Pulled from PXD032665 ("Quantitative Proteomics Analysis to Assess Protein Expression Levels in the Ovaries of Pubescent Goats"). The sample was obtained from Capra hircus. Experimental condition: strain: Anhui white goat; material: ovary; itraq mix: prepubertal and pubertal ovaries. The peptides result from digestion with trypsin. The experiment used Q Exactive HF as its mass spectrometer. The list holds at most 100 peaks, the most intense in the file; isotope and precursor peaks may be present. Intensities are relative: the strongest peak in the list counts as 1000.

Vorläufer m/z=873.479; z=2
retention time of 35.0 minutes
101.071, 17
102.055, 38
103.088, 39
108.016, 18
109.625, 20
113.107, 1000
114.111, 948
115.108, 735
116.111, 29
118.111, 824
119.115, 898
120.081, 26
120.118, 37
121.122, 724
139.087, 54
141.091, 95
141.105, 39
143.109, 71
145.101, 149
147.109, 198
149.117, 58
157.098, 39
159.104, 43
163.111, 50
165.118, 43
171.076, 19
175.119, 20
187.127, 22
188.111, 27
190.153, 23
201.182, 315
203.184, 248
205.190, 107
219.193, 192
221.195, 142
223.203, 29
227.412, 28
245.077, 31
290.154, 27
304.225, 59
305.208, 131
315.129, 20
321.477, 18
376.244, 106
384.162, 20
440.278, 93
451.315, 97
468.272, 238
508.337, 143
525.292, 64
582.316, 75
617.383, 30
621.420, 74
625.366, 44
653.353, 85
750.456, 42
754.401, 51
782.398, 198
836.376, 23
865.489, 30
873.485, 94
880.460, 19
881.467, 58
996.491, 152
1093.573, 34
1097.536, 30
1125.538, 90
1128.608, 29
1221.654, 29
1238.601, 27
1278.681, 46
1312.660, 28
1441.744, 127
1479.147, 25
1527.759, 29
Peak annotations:
ion	m/z
y1	451.315
y2	508.337
y3	621.420
y4	750.456
y5	865.489
y9	1221.654
y10	1278.681
b1	468.272
b2	525.292
b3	582.316
b4	653.353
b5	782.398
b6	881.467
b7	996.491
b8	1125.538
b9	1238.601
a1	440.278
a5	754.401
a8	1097.536
int(GGAE)	315.129
Imm-E	102.055
reporter ion	113.107
reporter ion	114.111
reporter ion	115.108
reporter ion	116.111
reporter ion	118.111
reporter ion	119.115
reporter ion	120.118
reporter ion	121.122
Suggested sequence: [+304.2054]-YGGAEVDELGK[+304.2054]
Assignment confidence: 99%
Formula: C63[13C]14H124N18[15N]2O25 | Intensity explained: 70% | Bonds covered: 10 of 10 | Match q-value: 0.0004 | Measured neutral mass: 1744.943 Da